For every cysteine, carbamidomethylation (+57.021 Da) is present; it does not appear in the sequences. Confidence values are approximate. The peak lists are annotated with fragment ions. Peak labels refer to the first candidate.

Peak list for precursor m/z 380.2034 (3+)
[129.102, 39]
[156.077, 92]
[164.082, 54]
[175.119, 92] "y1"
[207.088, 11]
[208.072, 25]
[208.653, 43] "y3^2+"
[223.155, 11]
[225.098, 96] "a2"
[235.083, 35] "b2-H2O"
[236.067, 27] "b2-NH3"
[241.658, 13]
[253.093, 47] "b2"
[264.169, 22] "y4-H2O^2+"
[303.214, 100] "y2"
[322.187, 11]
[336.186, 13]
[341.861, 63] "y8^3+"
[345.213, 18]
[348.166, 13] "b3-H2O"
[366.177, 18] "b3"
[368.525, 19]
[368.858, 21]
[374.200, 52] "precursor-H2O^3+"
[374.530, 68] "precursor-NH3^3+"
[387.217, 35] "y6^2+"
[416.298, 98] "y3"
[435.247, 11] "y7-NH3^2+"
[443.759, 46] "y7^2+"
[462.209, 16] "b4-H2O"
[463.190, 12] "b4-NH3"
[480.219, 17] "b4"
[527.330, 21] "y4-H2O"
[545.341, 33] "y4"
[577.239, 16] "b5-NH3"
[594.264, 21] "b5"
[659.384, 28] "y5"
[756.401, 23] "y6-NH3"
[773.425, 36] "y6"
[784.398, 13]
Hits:
1. N[Deamidated]HINNELKR 99%
PTMs: deamidation on N1
Chemical formula: C47H79N17O16
Calculated mass: 1137.5891 Da
Share of listed intensity explained: 76%
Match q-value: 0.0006
Protein: DNA repair protein RAD50 (RAD50, Q92878)
Location: 609-617
Measured neutral mass: 1137.588 Da

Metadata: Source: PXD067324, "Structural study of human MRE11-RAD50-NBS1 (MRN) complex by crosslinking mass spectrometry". Species: Homo sapiens. Sample details: material: purified recombinant MRN complex with ATM and DNA; strain: Expi293F (expression host); treatment: BS3 crosslinking with 80 bp dsDNA, ATP and ATM; extract: in-gel trypsin digest. The proteins were cleaved with trypsin. Acquired on Orbitrap Exploris 480. Charge deconvolution was applied to those fragments whose charge was readable.